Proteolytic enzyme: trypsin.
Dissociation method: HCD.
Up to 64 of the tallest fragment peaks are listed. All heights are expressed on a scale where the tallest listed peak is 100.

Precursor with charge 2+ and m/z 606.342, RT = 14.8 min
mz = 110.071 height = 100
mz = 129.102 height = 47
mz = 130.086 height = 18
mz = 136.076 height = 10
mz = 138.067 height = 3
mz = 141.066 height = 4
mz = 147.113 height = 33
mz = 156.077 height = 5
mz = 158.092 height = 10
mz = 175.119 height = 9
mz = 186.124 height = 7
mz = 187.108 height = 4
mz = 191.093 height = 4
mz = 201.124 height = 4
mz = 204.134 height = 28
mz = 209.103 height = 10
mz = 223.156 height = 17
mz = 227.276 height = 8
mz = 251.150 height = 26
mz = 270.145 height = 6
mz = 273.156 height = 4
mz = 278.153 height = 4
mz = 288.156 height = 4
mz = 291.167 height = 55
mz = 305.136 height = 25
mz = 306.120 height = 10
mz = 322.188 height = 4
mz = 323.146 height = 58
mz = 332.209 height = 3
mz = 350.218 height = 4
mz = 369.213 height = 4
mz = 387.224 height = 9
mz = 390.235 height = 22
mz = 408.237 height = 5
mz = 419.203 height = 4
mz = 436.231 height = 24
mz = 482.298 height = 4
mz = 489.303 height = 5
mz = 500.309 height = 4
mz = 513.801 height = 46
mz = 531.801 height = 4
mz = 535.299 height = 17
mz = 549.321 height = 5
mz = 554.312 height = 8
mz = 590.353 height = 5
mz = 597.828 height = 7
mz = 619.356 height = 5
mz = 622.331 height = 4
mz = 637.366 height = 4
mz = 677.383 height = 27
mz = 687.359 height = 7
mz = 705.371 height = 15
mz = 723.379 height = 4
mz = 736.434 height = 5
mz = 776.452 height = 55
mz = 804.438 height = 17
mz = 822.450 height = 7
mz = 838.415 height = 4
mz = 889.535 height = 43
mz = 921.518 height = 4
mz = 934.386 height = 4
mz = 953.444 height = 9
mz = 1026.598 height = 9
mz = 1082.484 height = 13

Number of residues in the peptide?
Peptide length = 12 residues.

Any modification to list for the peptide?
Modifications to report: none.

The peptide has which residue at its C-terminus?
It is lysine (K).

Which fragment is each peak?
147.113 y1+ +K | 204.134 y2+ +G | 291.167 y3+ +S | 390.235 y4+ +V | 489.303 y5+ +V | 590.353 y6+ +T | 677.383 y7+ +S | 776.452 y8+ +V | 889.535 y9+ +L | 1026.598 y10+ +H | 513.801 y10++ | 549.321 y11++ +A | 323.146 b3+ +NAH | 436.231 b4+ +L | 535.299 b5+ +V | 622.331 b6+ +S | 723.379 b7+ +T | 822.450 b8+ +V | 921.518 b9+ +V | 129.102 y1-H2O+ | 130.086 y1-NH3+ | 186.124 y2-H2O+ | 187.108 y2-NH3+ | 273.156 y3-H2O+ | 305.136 b3-H2O+ | 306.120 b3-NH3+ | 419.203 b4-NH3+ | 705.371 b7-H2O+ | 804.438 b8-H2O+ | 158.092 a2+ | 408.237 a4+ | 597.828 p-NH3++ | 201.124 int TV | 209.103 int AH | 223.156 int HL-CO | 251.150 int HL | 270.145 int VST-H2O | 288.156 int VST | 322.188 int AHL | 350.218 int HLV | 387.224 int VSTV | 110.071 Imm-H

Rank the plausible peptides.
NAHLVSTVVSGK
Match confidence: 0.99
Other possibilities: -

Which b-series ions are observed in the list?
b3, b4, b5, b6, b7, b8 and b9.

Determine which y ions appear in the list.
y1, y2, y3, y4, y5, y6, y7, y8, y9, y10 and y11.

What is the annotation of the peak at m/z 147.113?
The ion at m/z 147.113 is y1+, corresponding to the last residue (K), charge 1+.